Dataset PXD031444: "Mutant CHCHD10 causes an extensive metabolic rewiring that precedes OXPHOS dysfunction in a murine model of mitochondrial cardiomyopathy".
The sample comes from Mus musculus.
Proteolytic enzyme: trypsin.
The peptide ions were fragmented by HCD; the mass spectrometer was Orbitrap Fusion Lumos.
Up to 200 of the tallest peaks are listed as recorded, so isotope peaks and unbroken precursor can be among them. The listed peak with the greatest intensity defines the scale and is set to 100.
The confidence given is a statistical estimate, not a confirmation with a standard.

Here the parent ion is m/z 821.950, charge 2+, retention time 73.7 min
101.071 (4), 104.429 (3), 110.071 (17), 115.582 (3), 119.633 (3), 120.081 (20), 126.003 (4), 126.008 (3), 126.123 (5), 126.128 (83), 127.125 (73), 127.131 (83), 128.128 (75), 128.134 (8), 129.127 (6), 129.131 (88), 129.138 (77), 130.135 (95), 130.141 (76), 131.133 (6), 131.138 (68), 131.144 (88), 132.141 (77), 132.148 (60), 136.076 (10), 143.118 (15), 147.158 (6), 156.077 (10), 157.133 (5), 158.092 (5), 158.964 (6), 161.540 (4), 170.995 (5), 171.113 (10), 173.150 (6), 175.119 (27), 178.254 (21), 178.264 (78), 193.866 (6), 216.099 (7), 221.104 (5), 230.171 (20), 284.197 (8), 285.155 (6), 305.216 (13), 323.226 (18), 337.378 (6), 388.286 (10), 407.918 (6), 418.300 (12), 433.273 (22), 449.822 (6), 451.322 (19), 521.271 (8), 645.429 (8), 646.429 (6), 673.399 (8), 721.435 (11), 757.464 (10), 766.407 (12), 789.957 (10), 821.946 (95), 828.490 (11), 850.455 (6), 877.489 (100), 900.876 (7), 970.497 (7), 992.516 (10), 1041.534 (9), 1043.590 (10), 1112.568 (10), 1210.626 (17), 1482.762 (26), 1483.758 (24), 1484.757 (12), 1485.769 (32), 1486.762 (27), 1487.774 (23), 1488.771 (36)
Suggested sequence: [TMTpro]-QAFDGFAALGVSR (prob. 99%)
Chemical formula: C68[13C]7H116N18[15N]2O21; Monoisotopic mass: 1641.8799 Da; Intensity explained: 69%; From protein: EH domain-binding protein 1-like protein 1 (Ehbp1l1, Q99MS7); Protein positions: 1274-1286
Fragment annotation: 175.12 = y1 | 673.40 = y7 | 877.49 = y9 | 992.52 = y10 | 1210.63 = y12 | 433.27 = b1 | 766.41 = b4 | 970.50 = b6 | 1041.53 = b7 | 1112.57 = b8 | 158.09 = y1-NH3 | 821.95 = prec^2 | 101.07 = immonium Q | 120.08 = immonium F | 305.22 = tag ion | 126.12 = reporter | 126.13 = reporter | 127.13 = reporter | 127.13 = reporter | 128.13 = reporter | 128.13 = reporter | 129.13 = reporter | 129.13 = reporter | 129.14 = reporter | 130.14 = reporter | 130.14 = reporter | 131.13 = reporter | 131.14 = reporter | 131.14 = reporter | 132.14 = reporter | 132.15 = reporter